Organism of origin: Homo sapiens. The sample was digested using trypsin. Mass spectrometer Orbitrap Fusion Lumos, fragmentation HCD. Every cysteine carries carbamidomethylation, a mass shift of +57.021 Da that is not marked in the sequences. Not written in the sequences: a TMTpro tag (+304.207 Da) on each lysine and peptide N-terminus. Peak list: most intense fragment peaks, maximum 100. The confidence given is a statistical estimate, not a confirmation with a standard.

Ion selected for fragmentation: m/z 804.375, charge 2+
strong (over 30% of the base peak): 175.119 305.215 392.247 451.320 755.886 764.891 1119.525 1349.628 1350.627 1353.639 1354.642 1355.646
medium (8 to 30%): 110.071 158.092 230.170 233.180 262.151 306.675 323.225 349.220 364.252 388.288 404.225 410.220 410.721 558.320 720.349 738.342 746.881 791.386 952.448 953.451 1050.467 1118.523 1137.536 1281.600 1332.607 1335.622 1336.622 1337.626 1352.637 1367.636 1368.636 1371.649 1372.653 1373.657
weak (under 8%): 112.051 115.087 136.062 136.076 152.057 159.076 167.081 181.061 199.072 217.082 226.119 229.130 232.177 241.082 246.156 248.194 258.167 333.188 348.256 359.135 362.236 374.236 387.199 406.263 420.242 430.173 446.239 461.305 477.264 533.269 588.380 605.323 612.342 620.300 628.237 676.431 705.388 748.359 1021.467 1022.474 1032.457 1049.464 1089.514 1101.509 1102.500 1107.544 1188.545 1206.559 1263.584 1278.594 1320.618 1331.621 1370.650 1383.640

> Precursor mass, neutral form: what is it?
That works out to 1606.735 Da: (m/z − 1.00728) × 2.

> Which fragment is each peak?
y1 +R at 175.119; y2 +A at 246.156; y3 +S at 333.188; y4 +A at 404.225; y5 +E at 533.269; y6 +S at 620.300; y8 +GA at 748.359; y10 +FG at 952.448; b1 +S at 392.247; y1-17 at 158.092; y2-17 at 229.130; y4-17 at 387.199; y11-98 at 1021.467; y12-98 at 1118.523; b3-98 at 558.320; b4-98 at 705.388; a1 at 364.252; a2 at 461.305; whole tag at 305.215

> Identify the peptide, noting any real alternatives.
SPS[Phospho]FGGASEASAR (prob. 99%)

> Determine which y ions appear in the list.
y1, y2, y3, y4, y5, y6, y8 and y10.

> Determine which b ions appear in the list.
b1.

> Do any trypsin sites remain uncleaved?
Count: 0.

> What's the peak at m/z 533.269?
The signal at m/z 533.269 is annotated y5: the last 5 residues (EASAR), charge 1+.